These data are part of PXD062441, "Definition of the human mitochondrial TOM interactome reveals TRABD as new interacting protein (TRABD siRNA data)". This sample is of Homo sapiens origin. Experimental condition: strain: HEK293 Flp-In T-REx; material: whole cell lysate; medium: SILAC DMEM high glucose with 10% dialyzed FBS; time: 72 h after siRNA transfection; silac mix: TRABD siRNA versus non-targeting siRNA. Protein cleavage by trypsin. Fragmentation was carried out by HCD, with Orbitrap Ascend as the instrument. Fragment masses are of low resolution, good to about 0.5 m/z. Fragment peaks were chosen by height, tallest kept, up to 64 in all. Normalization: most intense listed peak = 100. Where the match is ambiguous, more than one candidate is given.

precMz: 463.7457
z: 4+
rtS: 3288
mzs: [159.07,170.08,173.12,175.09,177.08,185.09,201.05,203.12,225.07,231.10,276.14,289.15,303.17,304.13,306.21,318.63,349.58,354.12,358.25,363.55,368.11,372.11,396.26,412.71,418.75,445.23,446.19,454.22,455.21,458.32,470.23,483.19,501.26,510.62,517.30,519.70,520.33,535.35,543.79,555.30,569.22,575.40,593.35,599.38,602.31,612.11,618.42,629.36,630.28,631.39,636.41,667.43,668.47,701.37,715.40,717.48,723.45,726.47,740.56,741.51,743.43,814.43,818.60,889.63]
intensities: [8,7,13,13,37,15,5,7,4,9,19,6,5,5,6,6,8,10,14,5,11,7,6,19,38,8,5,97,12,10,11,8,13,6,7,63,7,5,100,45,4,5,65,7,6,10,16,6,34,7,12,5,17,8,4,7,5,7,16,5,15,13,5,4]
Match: FSHEEIAMATVTALR(+10.01)R(+10.01) (0.99)
Calculated mass: 1850.9576 Da | Share of listed intensity explained: 44% | Bond coverage: 9 of 15 | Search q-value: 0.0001 | Species: Homo sapiens | Neutral mass: 1850.954 Da
Peak annotations: 185.09 y1 | 535.35 y4 | 636.41 y5 | 418.75 y7++ | 454.22 y8++ | 519.70 y9++ | 555.30 y10++ | 612.11 y11++ | 501.26 b4 | 630.28 b5 | 743.43 b6 | 814.43 b7 | 618.42 y5-H2O | 717.48 y6-H2O | 818.60 y7-H2O | 889.63 y8-H2O | 354.12 b3-H2O | 483.19 b4-H2O | 602.31 a5 | 715.40 a6 | 631.39 b5 isotope